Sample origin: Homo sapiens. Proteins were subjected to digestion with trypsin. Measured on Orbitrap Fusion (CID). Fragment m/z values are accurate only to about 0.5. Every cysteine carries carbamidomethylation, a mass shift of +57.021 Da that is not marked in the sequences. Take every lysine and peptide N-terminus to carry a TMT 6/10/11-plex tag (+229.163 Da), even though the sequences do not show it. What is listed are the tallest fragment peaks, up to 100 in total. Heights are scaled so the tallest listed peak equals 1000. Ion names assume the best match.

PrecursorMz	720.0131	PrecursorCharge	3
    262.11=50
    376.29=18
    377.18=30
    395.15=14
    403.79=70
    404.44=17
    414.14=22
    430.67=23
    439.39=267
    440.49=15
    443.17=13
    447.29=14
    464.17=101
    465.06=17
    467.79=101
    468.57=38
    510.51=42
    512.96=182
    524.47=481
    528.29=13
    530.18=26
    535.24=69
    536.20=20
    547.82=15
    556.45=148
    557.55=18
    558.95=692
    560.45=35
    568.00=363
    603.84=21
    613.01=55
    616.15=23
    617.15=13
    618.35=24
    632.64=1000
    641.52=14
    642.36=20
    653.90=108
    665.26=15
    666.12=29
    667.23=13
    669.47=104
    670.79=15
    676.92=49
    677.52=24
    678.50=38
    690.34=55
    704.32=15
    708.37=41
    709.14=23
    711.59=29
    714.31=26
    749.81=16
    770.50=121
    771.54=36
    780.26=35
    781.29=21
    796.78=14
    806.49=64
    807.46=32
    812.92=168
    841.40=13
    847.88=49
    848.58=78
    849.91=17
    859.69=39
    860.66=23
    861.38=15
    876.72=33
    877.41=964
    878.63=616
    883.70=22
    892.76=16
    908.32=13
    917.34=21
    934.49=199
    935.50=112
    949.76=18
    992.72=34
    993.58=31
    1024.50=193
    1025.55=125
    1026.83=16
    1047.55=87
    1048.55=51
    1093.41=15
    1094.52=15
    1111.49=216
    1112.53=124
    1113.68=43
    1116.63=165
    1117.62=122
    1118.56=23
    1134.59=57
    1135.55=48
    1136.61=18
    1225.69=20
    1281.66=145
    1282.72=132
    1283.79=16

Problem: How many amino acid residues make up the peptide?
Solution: Residue count: 16.

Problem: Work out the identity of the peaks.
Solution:
  262.11 y2
  377.18 y3
  464.17 y4
  535.24 y5
  780.26 y7
  877.41 y8
  439.39 y8++
  1024.50 y9
  512.96 y9++
  1111.49 y10
  556.45 y10++
  613.01 y11++
  676.92 y12++
  806.49 b4
  934.49 b5
  467.79 b5++
  1047.55 b6
  524.47 b6++
  1134.59 b7
  568.00 b7++
  1281.66 b8
  1116.63 b7-H2O
  632.64 b8-H2O++
  465.06 y4 isotope
  536.20 y5 isotope
  781.29 y7 isotope
  807.46 b4 isotope
  935.50 b5 isotope
  1025.55 y9 isotope
  1048.55 b6 isotope
  1112.53 y10 isotope
  1117.62 b7-H2O isotope
  1135.55 b7 isotope
  1282.72 b8 isotope

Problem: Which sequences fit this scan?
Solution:
1. WNFEQISFPNMASDSR	0.99